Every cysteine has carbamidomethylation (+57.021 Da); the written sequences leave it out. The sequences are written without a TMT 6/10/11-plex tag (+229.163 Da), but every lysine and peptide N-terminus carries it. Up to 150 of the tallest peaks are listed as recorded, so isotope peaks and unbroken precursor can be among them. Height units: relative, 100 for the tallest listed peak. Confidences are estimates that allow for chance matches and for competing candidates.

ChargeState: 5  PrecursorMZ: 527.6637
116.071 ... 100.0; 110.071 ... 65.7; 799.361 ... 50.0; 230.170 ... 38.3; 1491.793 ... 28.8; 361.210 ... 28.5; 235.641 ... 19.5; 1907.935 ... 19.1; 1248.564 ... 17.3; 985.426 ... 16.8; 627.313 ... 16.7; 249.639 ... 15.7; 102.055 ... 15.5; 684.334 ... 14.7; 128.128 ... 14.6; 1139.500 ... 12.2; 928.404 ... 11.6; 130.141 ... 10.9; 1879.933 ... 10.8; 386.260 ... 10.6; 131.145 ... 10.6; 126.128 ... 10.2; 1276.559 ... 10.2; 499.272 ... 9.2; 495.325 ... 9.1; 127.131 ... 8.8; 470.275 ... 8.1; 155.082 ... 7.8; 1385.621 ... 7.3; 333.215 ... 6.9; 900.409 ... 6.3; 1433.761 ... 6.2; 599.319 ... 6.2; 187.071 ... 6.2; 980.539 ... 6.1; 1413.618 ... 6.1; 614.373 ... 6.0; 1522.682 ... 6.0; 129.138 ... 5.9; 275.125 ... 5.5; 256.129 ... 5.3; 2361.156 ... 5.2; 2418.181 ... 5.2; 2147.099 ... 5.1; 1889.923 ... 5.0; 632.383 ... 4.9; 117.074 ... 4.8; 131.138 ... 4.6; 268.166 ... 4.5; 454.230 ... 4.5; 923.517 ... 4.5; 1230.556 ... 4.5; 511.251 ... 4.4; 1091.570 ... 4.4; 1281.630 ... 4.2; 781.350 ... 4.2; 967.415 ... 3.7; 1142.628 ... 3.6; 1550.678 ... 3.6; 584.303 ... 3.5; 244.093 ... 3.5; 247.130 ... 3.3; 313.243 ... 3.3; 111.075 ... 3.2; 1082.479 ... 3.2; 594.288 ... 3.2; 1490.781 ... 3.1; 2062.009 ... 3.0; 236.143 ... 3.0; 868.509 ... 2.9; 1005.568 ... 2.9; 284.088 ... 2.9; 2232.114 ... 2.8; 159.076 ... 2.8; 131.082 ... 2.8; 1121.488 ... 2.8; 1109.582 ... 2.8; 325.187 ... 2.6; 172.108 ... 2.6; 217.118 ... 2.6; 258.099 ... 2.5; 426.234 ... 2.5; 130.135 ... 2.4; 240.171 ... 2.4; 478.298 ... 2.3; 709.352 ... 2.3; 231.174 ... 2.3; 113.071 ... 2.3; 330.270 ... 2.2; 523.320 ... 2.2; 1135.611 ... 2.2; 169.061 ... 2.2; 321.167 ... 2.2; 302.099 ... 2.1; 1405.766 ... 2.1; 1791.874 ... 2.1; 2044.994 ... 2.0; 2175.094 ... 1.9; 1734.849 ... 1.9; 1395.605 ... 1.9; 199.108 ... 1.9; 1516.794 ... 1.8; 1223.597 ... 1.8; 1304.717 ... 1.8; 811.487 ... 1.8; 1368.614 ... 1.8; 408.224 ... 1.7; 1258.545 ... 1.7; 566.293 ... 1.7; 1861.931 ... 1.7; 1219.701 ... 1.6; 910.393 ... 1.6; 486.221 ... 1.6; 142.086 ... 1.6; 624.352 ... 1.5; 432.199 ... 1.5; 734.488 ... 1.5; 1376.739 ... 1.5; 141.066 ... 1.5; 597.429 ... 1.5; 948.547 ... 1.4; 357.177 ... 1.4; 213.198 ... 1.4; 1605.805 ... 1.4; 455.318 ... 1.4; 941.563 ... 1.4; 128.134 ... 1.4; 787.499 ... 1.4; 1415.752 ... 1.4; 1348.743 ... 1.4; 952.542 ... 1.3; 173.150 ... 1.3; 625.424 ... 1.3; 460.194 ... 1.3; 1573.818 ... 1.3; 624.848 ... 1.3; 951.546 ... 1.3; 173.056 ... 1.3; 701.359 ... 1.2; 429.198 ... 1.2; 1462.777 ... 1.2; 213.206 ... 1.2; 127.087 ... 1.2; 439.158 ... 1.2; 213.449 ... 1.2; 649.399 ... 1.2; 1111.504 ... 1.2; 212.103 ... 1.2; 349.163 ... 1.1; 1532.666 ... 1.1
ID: MHEGDEGPGHHHKPGLGEGTP
Match confidence: 99%
Runners-up: none found
PTMs: only the fixed ones | Formula: C107[13C]8H174N32[15N]2O35S | Bonds covered: 19 of 20 | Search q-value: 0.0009 | Precursor neutral mass: 2633.282 Da
Peak assignments: 102.06 is E immonium; 110.07 is H immonium; 111.08 is H immonium M+1; 116.07 is y1; 117.07 is y1 M+1; 126.13 is reporter ion; 127.09 is internal-GP-CO; 127.13 is reporter ion; 128.13 is reporter ion; 128.13 is reporter ion; 129.14 is reporter ion; 130.14 is reporter ion; 130.14 is reporter ion; 131.08 is internal-GT-CO; 131.14 is reporter ion; 131.15 is reporter ion; 141.07 is internal-GT-H2O; 155.08 is internal-GP; 159.08 is internal-GT; 169.06 is internal-EG-H2O; 173.06 is internal-GD; 187.07 is internal-EG; 199.11 is y2-H2O; 212.10 is internal-GPG; 217.12 is y2; 230.17 is intact tag; 231.17 is intact tag M+1; 244.09 is internal-GEG; 247.13 is internal-HH-CO; 249.64 is b2²⁺; 256.13 is y3-H2O; 268.17 is internal-PGL; 275.13 is internal-HH; 284.09 is internal-EGD-H2O; 302.10 is internal-EGD; 325.19 is internal-PGLG; 333.22 is a1; 349.16 is internal-GPGH; 357.18 is internal-GLGE; 361.21 is b1; 429.20 is internal-PGHH; 439.16 is internal-HEGD; 454.23 is internal-PGLGE; 455.32 is internal-KP; 470.28 is a2; 495.33 is internal-HK; 499.27 is y12³⁺; 511.25 is internal-PGLGEG; 599.32 is a3; 625.42 is internal-KPGL; 627.31 is b3; 632.38 is internal-HHK; 649.40 is internal-HKPG; 684.33 is b4; 709.35 is y8-H2O; 781.35 is b5-H2O; 799.36 is b5; 900.41 is a6; 910.39 is b6-H2O; 923.52 is internal-PGHHHK; 928.40 is b6; 967.42 is b7-H2O; 985.43 is b7; 1082.48 is b8; 1111.50 is a9; 1121.49 is b9-H2O; 1139.50 is b9; 1248.56 is a10; 1258.55 is b10-H2O; 1276.56 is b10; 1385.62 is a11; 1395.61 is b11-H2O; 1413.62 is b11; 1522.68 is a12; 1532.67 is b12-H2O; 1550.68 is b12; 1879.93 is a13; 1889.92 is b13-H2O; 1907.94 is b13; 2044.99 is b15-NH3; 2062.01 is b15; 2147.10 is a16; 2175.09 is b16; 2232.11 is b17; 2361.16 is b18; 2418.18 is b19

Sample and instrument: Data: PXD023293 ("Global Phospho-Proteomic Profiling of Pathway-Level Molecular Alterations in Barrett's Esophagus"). The sample originates from Homo sapiens. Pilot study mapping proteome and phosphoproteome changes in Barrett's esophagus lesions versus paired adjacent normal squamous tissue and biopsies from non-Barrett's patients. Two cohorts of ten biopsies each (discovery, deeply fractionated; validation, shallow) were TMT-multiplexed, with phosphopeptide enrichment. The protein sample was treated with trypsin for digestion. Mass spectrometer used: Q Exactive HF-X. The peak lists were processed by MaxQuant, which moves fragments of known charge to their 1+ m/z.